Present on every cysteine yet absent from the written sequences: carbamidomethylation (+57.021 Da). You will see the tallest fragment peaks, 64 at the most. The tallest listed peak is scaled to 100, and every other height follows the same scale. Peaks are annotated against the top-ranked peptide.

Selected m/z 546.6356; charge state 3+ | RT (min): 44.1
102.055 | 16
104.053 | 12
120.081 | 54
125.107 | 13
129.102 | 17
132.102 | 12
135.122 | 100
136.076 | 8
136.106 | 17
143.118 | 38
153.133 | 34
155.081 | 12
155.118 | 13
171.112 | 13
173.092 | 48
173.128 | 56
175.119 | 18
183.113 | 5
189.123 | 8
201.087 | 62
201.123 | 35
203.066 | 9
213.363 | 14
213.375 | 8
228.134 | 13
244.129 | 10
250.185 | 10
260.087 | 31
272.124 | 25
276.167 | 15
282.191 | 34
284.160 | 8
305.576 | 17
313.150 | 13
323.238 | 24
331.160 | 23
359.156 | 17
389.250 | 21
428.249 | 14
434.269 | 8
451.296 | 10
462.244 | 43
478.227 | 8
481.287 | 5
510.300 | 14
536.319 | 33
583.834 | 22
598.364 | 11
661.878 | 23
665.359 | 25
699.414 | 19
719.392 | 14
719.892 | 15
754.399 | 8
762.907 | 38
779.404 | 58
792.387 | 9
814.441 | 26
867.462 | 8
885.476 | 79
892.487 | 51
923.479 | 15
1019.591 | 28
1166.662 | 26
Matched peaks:
y1	153.133
y3	323.238
y4	451.296
y5	598.364
y6	699.414
y7	814.441
y8	885.476
y9	1019.591
y9^2+	510.300
y10	1166.662
y10^2+	583.834
y12^2+	661.878
y13^2+	719.392
y14^2+	762.907
b2	201.123
y1-18	135.122
y1-17	136.106
y4-17	434.269
y8-18	867.462
y14-17^2+	754.399
b2-18	183.113
a2	173.128
int SDG	260.087
int DGV	272.124
int SDGV	359.156
imm(F)	120.081
y13^2+ 13C	719.892
Putative peptide: LSDGVFK(+6.02)ADTFQGLK(+6.02), very strong, 99%
PTMs: a heavy SILAC label on K7 and a heavy SILAC label on K15; Molecular formula: C62[13C]12H116N18O23; Precursor error: -0.8 ppm; From protein: Prolargin (Prelp, Q9JK53); Residues: 203-217; Organism: Mus musculus; Precursor neutral mass: 1636.885 Da

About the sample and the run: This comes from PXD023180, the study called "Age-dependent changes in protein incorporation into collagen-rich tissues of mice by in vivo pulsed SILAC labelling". Source organism: Mus musculus. Conditions of this sample: treatment: pulsed SILAC heavy lysine diet. Proteins were subjected to digestion with trypsin. Fragmented using HCD.